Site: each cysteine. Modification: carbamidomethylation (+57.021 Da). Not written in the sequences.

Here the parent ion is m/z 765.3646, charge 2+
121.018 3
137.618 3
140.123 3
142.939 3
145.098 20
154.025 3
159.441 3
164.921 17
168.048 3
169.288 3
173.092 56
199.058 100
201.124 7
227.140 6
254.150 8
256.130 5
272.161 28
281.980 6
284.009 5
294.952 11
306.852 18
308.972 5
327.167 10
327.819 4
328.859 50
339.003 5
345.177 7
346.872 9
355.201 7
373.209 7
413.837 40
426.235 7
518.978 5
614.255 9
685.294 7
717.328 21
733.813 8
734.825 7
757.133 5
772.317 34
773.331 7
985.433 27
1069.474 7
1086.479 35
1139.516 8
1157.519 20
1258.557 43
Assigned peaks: {"145.098": "a2", "173.092": "b2", "201.124": "int VT", "254.150": "b3-H2O", "272.161": "b3", "355.201": "b4-H2O", "373.209": "b4", "426.235": "b5-H2O", "614.255": "y6", "685.294": "y7", "772.317": "y8", "985.433": "y10", "1086.479": "y11", "1139.516": "y12-H2O", "1157.519": "y12", "1258.557": "y13"}
Assignment: TAVTATNVSAHGSQAN[Deamidated] - very likely, 95%
Modifications: deamidation on N16 | Molecular formula: C61H100N20O26 | Theoretical neutral mass: 1528.7118 Da | Precursor error: +1.9 ppm | Intensity explained: 46% | Source protein: Pre-B-cell leukemia transcription factor 1 (PBX1, P40424) | Protein positions: 309-324 | Species: Homo sapiens | Stretches of unproven order: T1-A2, N7-V8, H11-N16

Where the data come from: The sample was sourced from Homo sapiens. Fragmented by HCD.